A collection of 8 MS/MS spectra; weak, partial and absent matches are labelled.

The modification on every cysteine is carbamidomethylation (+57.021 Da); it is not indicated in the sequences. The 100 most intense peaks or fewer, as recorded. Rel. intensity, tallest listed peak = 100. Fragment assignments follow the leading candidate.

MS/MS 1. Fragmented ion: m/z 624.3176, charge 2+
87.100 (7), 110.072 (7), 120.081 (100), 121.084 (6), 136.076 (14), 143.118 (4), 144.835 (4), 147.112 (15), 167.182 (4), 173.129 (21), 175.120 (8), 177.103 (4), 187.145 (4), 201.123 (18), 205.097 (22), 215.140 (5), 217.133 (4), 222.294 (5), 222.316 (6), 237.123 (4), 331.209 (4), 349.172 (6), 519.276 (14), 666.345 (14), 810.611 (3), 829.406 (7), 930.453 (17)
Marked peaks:
- y1 +K, 147.112
- y3 +SD, 349.172
- y5 +GL, 519.276
- y6 +F, 666.345
- y7 +Y, 829.406
- y8 +T, 930.453
- b2 +FG, 205.097
- a2, 177.103
- internal LS-CO, 173.129
- internal IT-CO, 187.145
- internal LS, 201.123
- internal IT, 215.140
- imm F, 120.081
- imm Y, 136.076
- imm F+i, 121.084
First choice: FGITYFGLSDK
Confidence: confident, 99%
Close rivals: none
Molecular formula: C60H86N12O17
Calculated monoisotopic mass: 1246.6234 Da
Explained intensity: 82%
Bonds covered: 7 of 10
Residues whose order the peaks leave open: F1-G2, G7-L8, S9-D10

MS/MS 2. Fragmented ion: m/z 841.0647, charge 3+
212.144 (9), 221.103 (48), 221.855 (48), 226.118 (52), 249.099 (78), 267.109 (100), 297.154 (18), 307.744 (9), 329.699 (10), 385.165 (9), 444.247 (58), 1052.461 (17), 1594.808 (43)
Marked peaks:
- y4, 444.247
- b2 +EH, 267.109
- b11, 1052.461
- b2-H2O, 249.099
- internal PQ, 226.118
- internal APQ, 297.154
First choice: EHPAASTTEGAPQAGATDEQKPAEK
Confidence: possible, 60%
Close rivals: none

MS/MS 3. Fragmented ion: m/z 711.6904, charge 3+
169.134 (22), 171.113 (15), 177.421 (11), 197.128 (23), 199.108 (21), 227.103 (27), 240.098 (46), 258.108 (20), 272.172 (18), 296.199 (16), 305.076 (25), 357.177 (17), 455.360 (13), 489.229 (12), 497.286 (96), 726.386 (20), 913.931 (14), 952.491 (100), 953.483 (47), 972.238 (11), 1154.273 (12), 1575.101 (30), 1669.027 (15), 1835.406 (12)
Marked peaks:
- y2 +PR, 272.172
- y4 +PQ, 497.286
- y6 +TQ, 726.386
- y8 +PE, 952.491
- b2 +VA, 171.113
- internal PVV, 296.199
- internal VEQ, 357.177
First choice: VASGGGAPVVEQEPETQPQPR
Confidence: probable, 90%
Close rivals: none
Molecular formula: C90H145N27O33
Calculated monoisotopic mass: 2132.0498 Da
Explained intensity: 44%
Bonds covered: 5 of 20
Residues whose order the peaks leave open: V1-A2, S3-E13, P14-E15, T16-Q17, P18-Q19, P20-R21

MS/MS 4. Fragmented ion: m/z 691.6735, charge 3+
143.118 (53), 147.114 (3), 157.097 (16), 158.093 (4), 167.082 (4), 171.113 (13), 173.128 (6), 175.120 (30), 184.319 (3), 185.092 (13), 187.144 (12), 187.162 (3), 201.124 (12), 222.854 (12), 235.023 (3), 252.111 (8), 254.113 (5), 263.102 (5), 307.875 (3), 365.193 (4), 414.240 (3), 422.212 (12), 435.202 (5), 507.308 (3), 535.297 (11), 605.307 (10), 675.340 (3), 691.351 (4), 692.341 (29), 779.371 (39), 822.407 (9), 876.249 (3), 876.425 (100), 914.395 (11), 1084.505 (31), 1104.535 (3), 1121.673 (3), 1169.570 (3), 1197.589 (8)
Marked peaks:
- y1 +R, 175.120
- y3 +ME, 435.202
- y5 +GI, 605.307
- y7 +SS, 779.371
- y8 +P, 876.425
- y10 +DL, 1104.535
- b2 +AV, 171.113
- b5 +GGH, 422.212
- b6 +I, 535.297
- b9 +GTE, 822.407
- b11 +FD, 1084.505
- b12 +L, 1197.589
- y1-NH3, 158.093
- a2, 143.118
- internal VG, 157.097
- internal PS-H2O, 167.082
- internal PS, 185.092
- internal GGH, 252.111
- internal FD, 263.102
- internal GGHI, 365.193
First choice: AVGGHIGTEFDLPSSGIMER
Confidence: confident, 99%
Close rivals: none
Molecular formula: C89H141N25O30S
Calculated monoisotopic mass: 2071.9997 Da
Explained intensity: 75%
Bonds covered: 11 of 19
Residues whose order the peaks leave open: A1-V2, G3-H5, G7-E9, G16-I17, M18-E19

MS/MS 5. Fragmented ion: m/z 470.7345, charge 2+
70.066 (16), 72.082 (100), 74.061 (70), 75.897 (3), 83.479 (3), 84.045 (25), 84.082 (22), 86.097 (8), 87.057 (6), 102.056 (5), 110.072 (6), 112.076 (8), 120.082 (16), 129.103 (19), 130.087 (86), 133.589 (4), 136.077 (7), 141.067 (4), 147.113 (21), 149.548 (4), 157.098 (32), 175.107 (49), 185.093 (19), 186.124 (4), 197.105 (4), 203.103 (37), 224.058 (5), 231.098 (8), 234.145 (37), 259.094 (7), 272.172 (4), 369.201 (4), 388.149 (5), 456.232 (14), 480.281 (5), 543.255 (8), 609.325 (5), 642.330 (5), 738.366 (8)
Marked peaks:
- y1 +K, 147.113
- y2 +S, 234.145
- y4 +FV, 480.281
- y5 +E, 609.325
- y6 +E, 738.366
- b2 +TT, 203.103
- y1-H2O, 129.103
- y1-NH3, 130.087
- b2-H2O, 185.093
- a1, 74.061
- a2, 175.107
- internal TE, 231.098
- internal EE, 259.094
- imm V, 72.082
- imm E-H2O, 84.045
- imm K-NH3, 84.082
- imm E, 102.056
- imm F, 120.082
First choice: TTEEFVSK
Confidence: confident, 99%
Close rivals: none
Molecular formula: C41H65N9O16
Calculated monoisotopic mass: 939.4549 Da
Explained intensity: 78%
Bonds covered: 5 of 7
Residues whose order the peaks leave open: F5-V6

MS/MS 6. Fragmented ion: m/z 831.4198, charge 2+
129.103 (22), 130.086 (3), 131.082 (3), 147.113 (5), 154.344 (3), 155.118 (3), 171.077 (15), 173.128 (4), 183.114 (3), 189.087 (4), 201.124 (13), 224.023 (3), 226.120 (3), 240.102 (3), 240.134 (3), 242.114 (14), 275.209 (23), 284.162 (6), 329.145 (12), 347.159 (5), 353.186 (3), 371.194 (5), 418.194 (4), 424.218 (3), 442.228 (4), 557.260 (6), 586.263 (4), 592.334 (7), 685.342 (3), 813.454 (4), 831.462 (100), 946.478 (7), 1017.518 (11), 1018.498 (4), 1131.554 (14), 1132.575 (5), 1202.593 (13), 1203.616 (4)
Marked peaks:
- y1 +K, 147.113
- y2 +K, 275.209
- y5 +TTD, 592.334
- y9, 946.478
- y10 +A, 1017.518
- y11 +N, 1131.554
- y12 +A, 1202.593
- b2 +LS, 201.124
- y1-H2O, 129.103
- y1-NH3, 130.086
- y8-H2O, 813.454
- b2-H2O, 183.114
- b3-H2O, 284.162
- b4-H2O, 371.194
- b5-H2O, 442.228
- a2, 173.128
- internal ST-H2O, 171.077
- internal ST, 189.087
- internal PAA, 240.134
- internal STSA, 347.159
- internal PAATTD, 557.260
First choice: LSTSAANADPAATTDKK
Confidence: confident, 99%
Close rivals: none
Molecular formula: C68H116N20O28
Calculated monoisotopic mass: 1660.8268 Da
Explained intensity: 50%
Bonds covered: 8 of 16
Residues whose order the peaks leave open: L1-S2, T3-A5, D9-A12, T13-D15

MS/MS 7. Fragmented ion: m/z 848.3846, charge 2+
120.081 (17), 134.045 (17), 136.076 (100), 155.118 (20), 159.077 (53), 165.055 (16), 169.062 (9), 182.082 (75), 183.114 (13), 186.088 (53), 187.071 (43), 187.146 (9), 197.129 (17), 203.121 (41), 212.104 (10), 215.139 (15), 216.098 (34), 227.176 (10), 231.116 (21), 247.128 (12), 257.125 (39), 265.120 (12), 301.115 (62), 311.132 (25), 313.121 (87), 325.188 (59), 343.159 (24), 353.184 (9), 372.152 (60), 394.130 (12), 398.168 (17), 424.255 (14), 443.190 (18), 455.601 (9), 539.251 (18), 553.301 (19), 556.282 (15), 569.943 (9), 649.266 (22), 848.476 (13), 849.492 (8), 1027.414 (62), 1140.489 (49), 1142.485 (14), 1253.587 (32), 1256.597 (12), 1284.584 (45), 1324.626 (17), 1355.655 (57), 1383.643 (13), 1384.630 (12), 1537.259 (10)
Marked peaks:
- y10, 1253.587
- y11 +A, 1324.626
- b3 +[Gln->pyro-Glu]-QM[Oxidation]L, 372.152
- b4 +A, 443.190
- imm F, 120.081
First choice: [Gln->pyro-Glu]-QM[Oxidation]LAEEMFASPRMR
Confidence: possible, 60%
Close rivals: none

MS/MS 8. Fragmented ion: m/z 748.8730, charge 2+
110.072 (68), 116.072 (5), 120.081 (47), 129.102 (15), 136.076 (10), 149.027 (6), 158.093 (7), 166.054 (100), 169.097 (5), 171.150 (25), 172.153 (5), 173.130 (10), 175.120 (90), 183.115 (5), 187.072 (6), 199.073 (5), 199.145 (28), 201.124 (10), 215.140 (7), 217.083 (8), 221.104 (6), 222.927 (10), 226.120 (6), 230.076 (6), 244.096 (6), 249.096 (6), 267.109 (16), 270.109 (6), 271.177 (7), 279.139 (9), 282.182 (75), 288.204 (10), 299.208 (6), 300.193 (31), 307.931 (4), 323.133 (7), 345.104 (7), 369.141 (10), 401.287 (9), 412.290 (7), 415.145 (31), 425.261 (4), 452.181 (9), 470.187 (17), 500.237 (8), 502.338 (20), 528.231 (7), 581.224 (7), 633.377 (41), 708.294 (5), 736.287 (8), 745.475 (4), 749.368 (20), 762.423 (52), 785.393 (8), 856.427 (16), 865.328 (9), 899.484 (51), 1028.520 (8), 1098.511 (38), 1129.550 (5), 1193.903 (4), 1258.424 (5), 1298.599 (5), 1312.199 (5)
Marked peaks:
- y1 +R, 175.120
- y2 +L, 288.204
- y3 +H, 425.261
- y7, 785.393
- y8 +A, 856.427
- b2 +[Gln->pyro-Glu]-QS, 199.073
- b4 +TD, 415.145
- b5 +L, 528.231
- y1-NH3, 158.093
- y2-NH3, 271.177
- a5, 500.237
- imm H, 110.072
First choice: [Gln->pyro-Glu]-QSTDLLATSGDHLR
Confidence: confident, 99%
Close rivals: none
Molecular formula: C62H101N19O24
Calculated monoisotopic mass: 1495.7267 Da
Explained intensity: 24%
Bonds covered: 8 of 13
Residues whose order the peaks leave open: Q1-S2, T3-D4, T8-D11

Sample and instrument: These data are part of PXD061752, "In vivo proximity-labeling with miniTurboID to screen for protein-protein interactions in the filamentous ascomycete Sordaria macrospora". Source organism: Sordaria macrospora. Proximity labeling (BioID) with a smaller miniTurboID biotin ligase was tested in the filamentous fungus Sordaria macrospora, using the STRIPAK interactor SCI1 as bait. Strains expressing SCI1-TurboID, SCI1-miniTurboID (complementing a sci1 deletion) or free TurboID (control) were grown in three biological replicates, and biotinylated proteins were enriched and identified by label-free LC-MS. Digestion protease: trypsin. The instrument was Q Exactive HF. Peaks come from MaxQuant's processed lists, in which most multiply charged fragments are given as 1+.